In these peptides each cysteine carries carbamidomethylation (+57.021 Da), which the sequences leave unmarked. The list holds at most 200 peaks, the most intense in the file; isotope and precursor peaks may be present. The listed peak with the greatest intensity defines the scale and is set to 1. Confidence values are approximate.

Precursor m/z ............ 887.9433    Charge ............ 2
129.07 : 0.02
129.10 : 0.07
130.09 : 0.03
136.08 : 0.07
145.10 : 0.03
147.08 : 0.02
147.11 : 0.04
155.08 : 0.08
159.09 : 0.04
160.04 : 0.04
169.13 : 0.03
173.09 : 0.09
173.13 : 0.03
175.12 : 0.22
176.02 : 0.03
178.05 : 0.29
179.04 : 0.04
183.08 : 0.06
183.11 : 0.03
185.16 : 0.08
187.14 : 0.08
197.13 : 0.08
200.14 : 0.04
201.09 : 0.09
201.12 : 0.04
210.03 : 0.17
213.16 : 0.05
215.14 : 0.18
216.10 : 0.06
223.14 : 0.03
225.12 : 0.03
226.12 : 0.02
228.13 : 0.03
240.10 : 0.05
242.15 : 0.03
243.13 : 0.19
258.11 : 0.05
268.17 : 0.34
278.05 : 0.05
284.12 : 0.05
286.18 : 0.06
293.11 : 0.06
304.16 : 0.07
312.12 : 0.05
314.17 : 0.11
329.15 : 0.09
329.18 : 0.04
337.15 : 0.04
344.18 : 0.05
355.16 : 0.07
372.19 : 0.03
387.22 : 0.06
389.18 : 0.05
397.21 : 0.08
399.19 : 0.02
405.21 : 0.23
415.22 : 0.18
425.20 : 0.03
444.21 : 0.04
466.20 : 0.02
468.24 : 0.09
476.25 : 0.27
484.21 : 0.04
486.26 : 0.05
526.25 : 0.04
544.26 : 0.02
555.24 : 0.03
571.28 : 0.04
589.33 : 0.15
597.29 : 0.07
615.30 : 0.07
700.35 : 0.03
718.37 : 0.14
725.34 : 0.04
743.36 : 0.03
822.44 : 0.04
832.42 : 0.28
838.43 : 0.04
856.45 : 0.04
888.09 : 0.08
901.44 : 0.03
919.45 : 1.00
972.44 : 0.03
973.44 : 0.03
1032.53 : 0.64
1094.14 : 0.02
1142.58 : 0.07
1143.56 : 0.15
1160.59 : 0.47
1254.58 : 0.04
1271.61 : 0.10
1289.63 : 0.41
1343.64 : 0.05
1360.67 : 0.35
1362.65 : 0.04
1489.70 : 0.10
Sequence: ATLQ[Deamidated]AEQLSNELATER
Probability correct: 99%
Modified residues: deamidation on Q4; Formula: C73H123N21O30; Calculated mass: 1773.8745 Da; Share of listed intensity explained: 76%; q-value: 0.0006; Taxon: Mus musculus; Residues whose order the peaks leave open: A1-T2
Identified fragments: a(2) at 145.10, b(2)-H2O at 155.08, b(2) at 173.09, LS-CO internal at 173.13, y(1) at 175.12, LS-H2O internal at 183.11, TL-CO internal at 187.14, TL-H2O internal at 197.13, Q[Deamidated]A internal at 201.09, LS internal at 201.12, TL internal at 215.14, EQ-H2O internal at 240.10, QL internal at 242.15, LQ[Deamidated] internal at 243.13, EQ internal at 258.11, b(3)-H2O at 268.17, b(3) at 286.18, y(2) at 304.16, LQ[Deamidated]A internal at 314.17, AEQ internal at 329.15, QLS internal at 329.18, TLQ[Deamidated] internal at 344.18, a(4) at 387.22, b(4)-H2O at 397.21, y(3) at 405.21, b(4) at 415.22, LSNE internal at 444.21, b(5)-H2O at 468.24, y(4) at 476.25, b(5) at 486.26, y(5) at 589.33, b(6)-H2O at 597.29, b(6) at 615.30, y(6) at 718.37, b(7)-H2O at 725.34, b(7) at 743.36, y(7) at 832.42, b(8)-H2O at 838.43, y(8)-H2O at 901.44, y(8) at 919.45, y(9) at 1032.53, y(10)-H2O at 1142.58, y(10)-NH3 at 1143.56, y(10) at 1160.59, y(11)-H2O at 1271.61, y(11) at 1289.63, y(12)-NH3 at 1343.64, y(12) at 1360.67, y(13) at 1489.70

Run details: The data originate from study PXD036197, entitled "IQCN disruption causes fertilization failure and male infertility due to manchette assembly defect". The sample was sourced from Mus musculus. The sample: strain: C57BL/6J; material: testis; time: 8 weeks of age; extract: calmodulin immunoprecipitation eluate. Digestion: trypsin. Recorded on Q Exactive HF. Fragment m/z values are singly charged equivalents where a charge could be assigned, and as recorded otherwise.